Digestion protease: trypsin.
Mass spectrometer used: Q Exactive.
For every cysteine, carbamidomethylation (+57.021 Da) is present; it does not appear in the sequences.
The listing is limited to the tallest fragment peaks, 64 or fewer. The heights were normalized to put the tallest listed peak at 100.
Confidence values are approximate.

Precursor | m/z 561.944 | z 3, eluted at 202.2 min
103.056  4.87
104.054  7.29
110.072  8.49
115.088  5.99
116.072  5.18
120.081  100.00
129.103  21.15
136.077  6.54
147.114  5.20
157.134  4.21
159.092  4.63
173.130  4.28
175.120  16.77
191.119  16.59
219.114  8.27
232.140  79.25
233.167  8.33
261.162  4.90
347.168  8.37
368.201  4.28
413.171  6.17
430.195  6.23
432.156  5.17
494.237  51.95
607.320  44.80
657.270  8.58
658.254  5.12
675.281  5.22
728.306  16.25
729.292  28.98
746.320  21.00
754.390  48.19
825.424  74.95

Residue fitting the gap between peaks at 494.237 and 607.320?
The gap is 113.083, which matches leucine or isoleucine (L/I), residue mass 113.084.

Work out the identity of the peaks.
imm. M 104.054
imm. F 120.081
y1 175.120
internal AF-CO 191.119
internal AF 219.114
y2 232.140
internal FL-CO 233.167
internal FL 261.162
y3 347.168
b4-NH3 413.171
b4 430.195
internal DMNA 432.156
y4 494.237
y5 607.320
b6-H2O 657.270
b6-NH3 658.254
b6 675.281
b7-H2O 728.306
b7-NH3 729.292
b7 746.320
y6 754.390
y7 825.424

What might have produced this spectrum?
QSVDMNAIAFLFDGR (99%)

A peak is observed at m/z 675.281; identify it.
m/z 675.281 is identified as b6, representing the first 6 residues (QSVDMN), charge 1+.

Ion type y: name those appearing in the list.
y1, y2, y3, y4, y5, y6 and y7.

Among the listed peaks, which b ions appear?
b4, b6 and b7.

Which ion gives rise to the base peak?
The ion at m/z 120.081 is imm. F, corresponding to the immonium ion of phenylalanine.